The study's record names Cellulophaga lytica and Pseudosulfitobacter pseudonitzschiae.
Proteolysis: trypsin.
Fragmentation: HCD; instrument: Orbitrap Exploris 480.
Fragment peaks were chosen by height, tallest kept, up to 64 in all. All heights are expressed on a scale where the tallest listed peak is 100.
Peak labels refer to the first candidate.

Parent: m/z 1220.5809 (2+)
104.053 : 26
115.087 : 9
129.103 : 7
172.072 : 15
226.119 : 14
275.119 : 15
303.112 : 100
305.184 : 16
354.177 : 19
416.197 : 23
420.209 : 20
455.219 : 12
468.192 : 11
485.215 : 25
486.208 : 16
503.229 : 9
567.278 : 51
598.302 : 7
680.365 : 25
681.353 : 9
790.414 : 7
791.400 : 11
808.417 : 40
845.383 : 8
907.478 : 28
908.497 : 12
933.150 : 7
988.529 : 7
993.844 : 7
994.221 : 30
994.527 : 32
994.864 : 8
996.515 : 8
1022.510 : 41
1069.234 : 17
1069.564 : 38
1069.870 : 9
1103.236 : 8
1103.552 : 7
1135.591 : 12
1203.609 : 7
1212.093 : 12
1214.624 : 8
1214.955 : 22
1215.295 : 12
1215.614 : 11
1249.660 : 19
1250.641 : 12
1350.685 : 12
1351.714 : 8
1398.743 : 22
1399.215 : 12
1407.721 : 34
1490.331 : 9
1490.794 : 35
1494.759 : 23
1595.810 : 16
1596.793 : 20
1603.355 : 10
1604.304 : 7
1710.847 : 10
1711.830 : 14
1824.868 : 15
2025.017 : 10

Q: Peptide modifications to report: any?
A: None to report.

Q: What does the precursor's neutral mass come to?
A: Using (m/z − 1.00728) × 2, the mass is 2439.147 Da.

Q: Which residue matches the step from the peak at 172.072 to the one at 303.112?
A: The observed gap, 131.040, agrees with the residue mass of methionine (M), 131.040.

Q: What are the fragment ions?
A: 305.18 (y3 +SAK); 420.21 (y4 +D); 567.28 (y5 +F); 680.37 (y6 +I); 808.42 (y7 +Q); 907.48 (y8 +V); 1022.51 (y9 +D); 1135.59 (y10 +I); 1249.66 (y11 +N); 1350.69 (y12 +T); 1407.72 (y13 +G); 1494.76 (y14 +S); 1595.81 (y15 +T); 1710.85 (y16 +D); 1824.87 (y17 +N); 2025.02 (y19 +SL); 172.07 (b2 +NG); 303.11 (b3 +M); 416.20 (b4 +I); 503.23 (b5 +S); 845.38 (b8 +LND); 129.10 (y1-H2O); 790.41 (y7-H2O); 791.40 (y7-NH3); 485.22 (b5-H2O); 486.21 (b5-NH3); 598.30 (b6-H2O); 275.12 (a3); 1212.09 (prec-NH3^2+); 104.05 (immonium M)

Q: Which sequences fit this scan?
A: NGMISLNDTSGTNIDVQIFDSAK
P(correct): 0.90
Lower-ranked matches: none

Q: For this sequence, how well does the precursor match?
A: theoretical_mz=1220.5867; error=-4.7 ppm.

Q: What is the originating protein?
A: Uncharacterized protein (Celly_1348, F0RHD4, Cellulophaga lytica), residues 329 to 351.